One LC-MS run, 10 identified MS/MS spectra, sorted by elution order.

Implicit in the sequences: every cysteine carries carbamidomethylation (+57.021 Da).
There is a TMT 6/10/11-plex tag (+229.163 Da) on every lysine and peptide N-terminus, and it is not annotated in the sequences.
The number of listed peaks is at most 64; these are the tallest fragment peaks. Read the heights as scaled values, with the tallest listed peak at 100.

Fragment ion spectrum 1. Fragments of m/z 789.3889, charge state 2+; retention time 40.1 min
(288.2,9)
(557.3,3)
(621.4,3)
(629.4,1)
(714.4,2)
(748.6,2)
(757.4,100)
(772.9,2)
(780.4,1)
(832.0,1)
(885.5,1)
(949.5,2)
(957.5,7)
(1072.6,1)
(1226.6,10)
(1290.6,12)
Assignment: M(ox)EDLTNPEDIR 90%
Modifications: oxidation on M1; Chemical formula: C62[13C]4H109N16[15N]O25S; Monoisotopic mass: 1576.7606 Da; Intensity explained: 22%; Measured neutral mass: 1576.763 Da
Peak assignments: 288.2: y2, 621.4: b3, 629.4: y5, 949.5: b6, 957.5: y8, 1072.6: y9, 1290.6: b9

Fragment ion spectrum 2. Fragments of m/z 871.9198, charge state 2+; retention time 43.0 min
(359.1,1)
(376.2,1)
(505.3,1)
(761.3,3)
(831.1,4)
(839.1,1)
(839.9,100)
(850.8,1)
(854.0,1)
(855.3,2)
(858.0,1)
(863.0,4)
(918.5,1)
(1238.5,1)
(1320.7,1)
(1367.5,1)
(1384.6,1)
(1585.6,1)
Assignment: ESWEM(ox)NSEEK 90%
Modifications: oxidation on M5; Chemical formula: C68[13C]8H117N15[15N]2O27S; Monoisotopic mass: 1741.8235 Da; Intensity explained: 8%; Measured neutral mass: 1741.825 Da
Peak assignments: 376.2: y1, 505.3: y2, 761.3: b4, 863.0: p-H2O 2+, 1238.5: b8

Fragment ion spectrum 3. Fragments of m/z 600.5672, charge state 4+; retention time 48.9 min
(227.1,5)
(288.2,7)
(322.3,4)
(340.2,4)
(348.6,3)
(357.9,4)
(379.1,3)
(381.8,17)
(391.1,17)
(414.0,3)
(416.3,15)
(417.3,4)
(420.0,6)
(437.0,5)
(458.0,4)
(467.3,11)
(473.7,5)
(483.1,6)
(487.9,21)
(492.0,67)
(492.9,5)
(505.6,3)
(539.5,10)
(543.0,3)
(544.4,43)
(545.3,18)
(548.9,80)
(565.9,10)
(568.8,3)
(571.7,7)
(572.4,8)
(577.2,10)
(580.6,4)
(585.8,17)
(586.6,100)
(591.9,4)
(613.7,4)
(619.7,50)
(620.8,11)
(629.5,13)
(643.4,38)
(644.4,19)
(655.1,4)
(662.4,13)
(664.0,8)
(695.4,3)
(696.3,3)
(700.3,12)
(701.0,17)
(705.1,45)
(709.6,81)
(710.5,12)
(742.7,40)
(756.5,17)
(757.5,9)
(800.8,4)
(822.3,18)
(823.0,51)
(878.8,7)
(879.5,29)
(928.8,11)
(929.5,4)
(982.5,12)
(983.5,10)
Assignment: VAHHGENPVSCPELVQQLR 99%
Modifications: only the fixed ones; Chemical formula: C100[13C]4H168N31[15N]O31S; Monoisotopic mass: 2398.2379 Da; Intensity explained: 63%; Measured neutral mass: 2398.240 Da
Peak assignments: 288.2: y2, 322.3: y5 2+, 391.1: b9 3+, 416.3: y3, 417.3: y3 M+1, 487.9: b7 2+, 492.0: y8 2+, 544.4: y4, 545.3: y4 M+1, 548.9: b13 3+, 571.7: y9 2+, 585.8: b9 2+, 619.7: b15 3+, 629.5: b10 2+, 643.4: y5, 644.4: y5 M+1, 662.4: b16 3+, 700.3: b11-H2O 2+, 705.1: b17 3+, 709.6: b11 2+, 742.7: b18 3+, 756.5: y6, 757.5: y6 M+1, 822.3: b13 2+, 928.8: b15 2+, 982.5: y8

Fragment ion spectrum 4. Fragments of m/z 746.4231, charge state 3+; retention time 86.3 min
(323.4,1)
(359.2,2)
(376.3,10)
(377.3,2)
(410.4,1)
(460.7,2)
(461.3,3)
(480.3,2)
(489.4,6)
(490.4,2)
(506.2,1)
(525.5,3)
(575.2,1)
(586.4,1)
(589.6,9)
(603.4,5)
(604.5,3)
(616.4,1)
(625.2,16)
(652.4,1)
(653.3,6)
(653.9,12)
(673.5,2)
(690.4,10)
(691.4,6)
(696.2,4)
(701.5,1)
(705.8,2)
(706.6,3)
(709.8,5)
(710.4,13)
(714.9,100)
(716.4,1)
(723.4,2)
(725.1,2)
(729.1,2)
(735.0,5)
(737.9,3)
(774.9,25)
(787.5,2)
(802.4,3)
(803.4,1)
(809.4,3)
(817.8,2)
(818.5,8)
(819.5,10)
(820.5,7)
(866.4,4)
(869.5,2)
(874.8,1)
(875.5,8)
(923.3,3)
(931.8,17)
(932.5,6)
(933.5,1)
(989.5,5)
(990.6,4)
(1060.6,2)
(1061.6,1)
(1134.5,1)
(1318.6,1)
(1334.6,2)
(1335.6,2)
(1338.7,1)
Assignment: IHPLETEQAGLESNLK 99%
Modifications: only the fixed ones; Chemical formula: C93[13C]8H167N23[15N]2O31; Monoisotopic mass: 2236.2469 Da; Intensity explained: 38%; Measured neutral mass: 2236.247 Da
Peak assignments: 376.3: y1, 377.3: y1 M+1, 460.7: b6 2+, 489.4: y2, 490.4: y2 M+1, 525.5: b7 2+, 589.6: b8 2+, 603.4: y3, 625.2: b9 2+, 653.3: b10 2+, 690.4: y4 or b4, 774.9: y12 2+ or b12 2+, 817.8: b13 2+, 819.5: y5 or b5, 931.8: b15 2+, 932.5: y6, 933.5: y6 M+1, 989.5: y7, 990.6: y7 M+1, 1060.6: y8

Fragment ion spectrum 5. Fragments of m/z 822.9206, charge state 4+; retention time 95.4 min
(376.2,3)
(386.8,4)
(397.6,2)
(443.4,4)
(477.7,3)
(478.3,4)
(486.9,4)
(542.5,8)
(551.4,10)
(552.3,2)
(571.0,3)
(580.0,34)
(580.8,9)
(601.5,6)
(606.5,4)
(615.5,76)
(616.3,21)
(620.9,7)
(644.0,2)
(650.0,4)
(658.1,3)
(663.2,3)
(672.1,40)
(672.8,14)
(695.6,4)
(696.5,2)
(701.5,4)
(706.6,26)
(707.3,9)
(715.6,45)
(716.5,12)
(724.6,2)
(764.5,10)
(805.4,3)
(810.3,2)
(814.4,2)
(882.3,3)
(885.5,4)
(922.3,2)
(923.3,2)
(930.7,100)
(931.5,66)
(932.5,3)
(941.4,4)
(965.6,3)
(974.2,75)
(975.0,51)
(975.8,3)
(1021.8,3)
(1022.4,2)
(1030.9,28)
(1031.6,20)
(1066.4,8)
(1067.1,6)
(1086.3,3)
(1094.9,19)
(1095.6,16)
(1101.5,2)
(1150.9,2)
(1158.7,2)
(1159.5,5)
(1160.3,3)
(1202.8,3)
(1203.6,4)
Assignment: GHSTCLSEGALSPDGTVLATASHDGYVK 90%
Modifications: only the fixed ones; Chemical formula: C135[13C]8H228N36[15N]2O48S; Monoisotopic mass: 3287.6498 Da; Intensity explained: 57%; Measured neutral mass: 3287.653 Da
Peak assignments: 376.2: y1, 551.4: b8 2+, 580.0: b9 2+, 615.5: b10 2+, 672.1: b11 2+, 706.6: b12-H2O 2+, 715.6: b12 2+, 810.3: y5, 885.5: b6, 930.7: y16 2+, 974.2: y17 2+, 1030.9: y18 2+, 1066.4: y19 2+, 1094.9: y20 2+, 1101.5: b8, 1158.7: b9, 1202.8: y22 2+

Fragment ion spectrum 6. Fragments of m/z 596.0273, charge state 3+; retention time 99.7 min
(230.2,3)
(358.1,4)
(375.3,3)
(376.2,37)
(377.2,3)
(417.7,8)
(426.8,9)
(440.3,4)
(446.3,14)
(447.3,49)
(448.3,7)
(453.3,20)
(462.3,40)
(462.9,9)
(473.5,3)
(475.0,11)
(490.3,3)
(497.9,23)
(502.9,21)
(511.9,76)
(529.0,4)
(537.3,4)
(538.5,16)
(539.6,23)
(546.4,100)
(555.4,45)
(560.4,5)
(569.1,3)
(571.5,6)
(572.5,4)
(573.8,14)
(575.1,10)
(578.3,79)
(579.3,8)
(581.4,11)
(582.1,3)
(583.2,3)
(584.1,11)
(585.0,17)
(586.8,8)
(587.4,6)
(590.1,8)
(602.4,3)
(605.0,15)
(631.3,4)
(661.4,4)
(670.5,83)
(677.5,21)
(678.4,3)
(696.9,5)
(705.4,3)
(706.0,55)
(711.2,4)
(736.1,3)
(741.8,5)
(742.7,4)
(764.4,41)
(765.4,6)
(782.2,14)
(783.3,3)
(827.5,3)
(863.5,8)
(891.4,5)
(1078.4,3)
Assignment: LTHLGTAVSVMAK 99%
Modifications: only the fixed ones; Chemical formula: C74[13C]8H142N18[15N]2O21S; Monoisotopic mass: 1785.0588 Da; Intensity explained: 74%; Measured neutral mass: 1785.060 Da
Peak assignments: 376.2: y1, 377.2: y1 M+1, 417.7: b6-H2O 2+, 426.8: b6 2+, 447.3: y2, 448.3: y2 M+1, 453.3: b7-H2O 2+, 462.3: b7 2+, 502.9: b8-H2O 2+, 511.9: b8 2+, 546.4: b9-H2O 2+ or y9 2+, 555.4: b9 2+, 560.4: y3-H2O, 578.3: y3, 579.3: y3 M+1, 581.4: b3, 605.0: b10 2+, 661.4: b11-H2O 2+, 670.5: b11 2+, 677.5: y4, 678.4: y4 M+1, 706.0: b12 2+, 764.4: y5, 765.4: y5 M+1, 863.5: y6

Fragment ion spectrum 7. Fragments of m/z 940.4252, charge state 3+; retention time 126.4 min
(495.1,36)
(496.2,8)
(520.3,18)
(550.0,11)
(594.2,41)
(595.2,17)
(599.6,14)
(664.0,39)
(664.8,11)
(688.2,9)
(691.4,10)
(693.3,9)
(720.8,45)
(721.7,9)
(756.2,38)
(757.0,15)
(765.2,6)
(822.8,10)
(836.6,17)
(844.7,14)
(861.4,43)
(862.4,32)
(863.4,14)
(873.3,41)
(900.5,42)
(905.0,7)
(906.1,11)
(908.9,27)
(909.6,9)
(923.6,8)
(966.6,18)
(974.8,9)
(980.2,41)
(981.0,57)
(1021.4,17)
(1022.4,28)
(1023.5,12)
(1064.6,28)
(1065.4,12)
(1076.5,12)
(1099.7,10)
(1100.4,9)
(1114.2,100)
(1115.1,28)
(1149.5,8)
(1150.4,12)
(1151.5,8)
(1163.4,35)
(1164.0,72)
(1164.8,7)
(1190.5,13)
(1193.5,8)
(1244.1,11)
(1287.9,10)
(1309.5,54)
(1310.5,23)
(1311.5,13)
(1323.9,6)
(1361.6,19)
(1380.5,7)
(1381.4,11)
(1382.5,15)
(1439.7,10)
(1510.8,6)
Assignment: YYEHEFVELACQCPAVVCCR 99%
Modifications: only the fixed ones; Chemical formula: C119[13C]4H184N31[15N]O36S4; Monoisotopic mass: 2818.2538 Da; Intensity explained: 36%; Measured neutral mass: 2818.254 Da
Peak assignments: 495.1: y3, 496.2: y3 M+1, 594.2: y4, 595.2: y4 M+1, 664.0: b8 2+, 693.3: y5, 720.8: b9 2+, 756.2: b10 2+, 861.4: y7 or y14 2+, 980.2: b13 2+, 1021.4: y8, 1149.5: y9, 1163.4: b17 2+, 1309.5: y10, 1310.5: y10 M+1, 1380.5: y11, 1439.7: b9, 1510.8: b10

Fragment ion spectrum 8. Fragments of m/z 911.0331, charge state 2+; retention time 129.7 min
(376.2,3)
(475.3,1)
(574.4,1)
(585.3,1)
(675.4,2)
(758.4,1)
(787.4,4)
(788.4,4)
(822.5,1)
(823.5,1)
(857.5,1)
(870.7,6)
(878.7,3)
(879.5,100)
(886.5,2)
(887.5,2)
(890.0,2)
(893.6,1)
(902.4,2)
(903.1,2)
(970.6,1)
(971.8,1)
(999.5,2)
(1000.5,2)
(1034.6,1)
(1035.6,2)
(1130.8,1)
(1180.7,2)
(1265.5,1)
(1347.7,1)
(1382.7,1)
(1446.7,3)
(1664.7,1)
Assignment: NLQSDVLM(ox)TVVK 90%
Modifications: oxidation on M8; Chemical formula: C74[13C]8H143N17[15N]2O24S; Monoisotopic mass: 1820.0483 Da; Intensity explained: 10%; Measured neutral mass: 1820.052 Da
Peak assignments: 376.2: y1, 475.3: y2, 574.4: y3, 585.3: b3, 675.4: y4, 787.4: b5, 822.5: y5, 886.5: b6, 999.5: b7

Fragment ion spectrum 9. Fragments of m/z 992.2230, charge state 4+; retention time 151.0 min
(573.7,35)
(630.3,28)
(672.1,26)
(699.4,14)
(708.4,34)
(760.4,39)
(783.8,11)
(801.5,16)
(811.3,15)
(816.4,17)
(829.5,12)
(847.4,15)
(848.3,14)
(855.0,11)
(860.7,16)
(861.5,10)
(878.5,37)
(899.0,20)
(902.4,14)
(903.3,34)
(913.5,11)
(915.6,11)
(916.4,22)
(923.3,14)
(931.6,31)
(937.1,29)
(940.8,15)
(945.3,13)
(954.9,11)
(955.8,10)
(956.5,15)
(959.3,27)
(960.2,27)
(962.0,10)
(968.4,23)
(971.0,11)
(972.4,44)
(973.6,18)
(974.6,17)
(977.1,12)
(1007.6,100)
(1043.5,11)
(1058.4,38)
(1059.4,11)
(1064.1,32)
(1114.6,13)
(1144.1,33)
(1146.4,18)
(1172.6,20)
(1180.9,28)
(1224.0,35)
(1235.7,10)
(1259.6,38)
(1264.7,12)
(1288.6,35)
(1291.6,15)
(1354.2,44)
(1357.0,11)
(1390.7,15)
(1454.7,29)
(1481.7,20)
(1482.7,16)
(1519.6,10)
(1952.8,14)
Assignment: NIGNAGFNEIMECCLPAEDSVKPNPGSDMNAR 90%
Modifications: only the fixed ones; Chemical formula: C159[13C]8H267N45[15N]2O56S4; Monoisotopic mass: 3964.8582 Da; Intensity explained: 52%; Measured neutral mass: 3964.863 Da
Peak assignments: 573.7: b9 2+, 672.1: y17 3+, 699.4: b5, 708.4: y11 2+, 760.4: b12 2+, 801.5: y13 2+, 816.4: y20 3+, 847.4: y8, 903.3: b7 or y22 3+, 940.8: y23 3+, 959.3: y16 2+, 1007.6: y17 2+, 1058.4: y10, 1059.4: y10 M+1, 1064.1: y18 2+, 1144.1: y19 2+, 1146.4: b9, 1224.0: y20 2+, 1259.6: b10, 1288.6: y21 2+, 1354.2: y22 2+, 1390.7: b11, 1454.7: b22 2+, 1519.6: b12, 1952.8: b15

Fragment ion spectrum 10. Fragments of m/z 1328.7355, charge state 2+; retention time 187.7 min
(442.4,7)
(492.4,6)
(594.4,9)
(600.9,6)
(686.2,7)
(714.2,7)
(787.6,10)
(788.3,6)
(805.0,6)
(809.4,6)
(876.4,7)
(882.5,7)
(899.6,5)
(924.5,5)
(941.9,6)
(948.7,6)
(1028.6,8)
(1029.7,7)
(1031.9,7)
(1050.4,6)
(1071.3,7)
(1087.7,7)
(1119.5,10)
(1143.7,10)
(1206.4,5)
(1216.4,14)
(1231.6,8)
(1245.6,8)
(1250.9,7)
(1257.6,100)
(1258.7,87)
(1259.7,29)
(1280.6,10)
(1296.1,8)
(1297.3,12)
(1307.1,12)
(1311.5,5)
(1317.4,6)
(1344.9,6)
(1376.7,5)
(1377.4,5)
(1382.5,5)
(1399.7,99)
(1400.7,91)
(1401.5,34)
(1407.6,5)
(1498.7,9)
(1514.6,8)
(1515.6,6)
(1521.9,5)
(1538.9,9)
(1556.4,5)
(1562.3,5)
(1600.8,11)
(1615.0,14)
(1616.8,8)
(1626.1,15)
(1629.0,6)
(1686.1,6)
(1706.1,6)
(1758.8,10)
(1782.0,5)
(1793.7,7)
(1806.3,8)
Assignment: VLMLTLQNDPPSLETGVQDK 90%
Modifications: only the fixed ones; Chemical formula: C111[13C]8H200N26[15N]2O37S; Monoisotopic mass: 2655.4559 Da; Intensity explained: 52%; Measured neutral mass: 2655.456 Da
Peak assignments: 442.4: b2, 686.2: b4, 787.6: b5, 876.4: y6, 882.5: b6-H2O, 1028.6: b7, 1257.6: b9, 1258.7: b9 M+1, 1399.7: y11, 1400.7: y11 M+1, 1514.6: y12, 1515.6: y12 M+1, 1521.9: b12-NH3, 1538.9: b12, 1629.0: y13

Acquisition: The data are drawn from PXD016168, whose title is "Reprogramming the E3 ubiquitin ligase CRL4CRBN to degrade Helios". The specimen is from Homo sapiens. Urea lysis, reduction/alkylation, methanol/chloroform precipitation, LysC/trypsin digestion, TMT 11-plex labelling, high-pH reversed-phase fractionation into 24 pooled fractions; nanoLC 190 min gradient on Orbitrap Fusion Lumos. Conditions of this sample: run type: fraction series; strain: Jurkat; material: cells; health: T-cell acute lymphoblastic leukemia cell line; time: 4 hours; tmt channels: vehicle (DMSO) x3, ALV1 1 µM, ALV2 1 µM; fraction: 4. Proteins were digested with trypsin. Instrument used: Orbitrap Fusion Lumos. Fragmentation used: CID. Expect fragment mass errors of up to 0.5 m/z.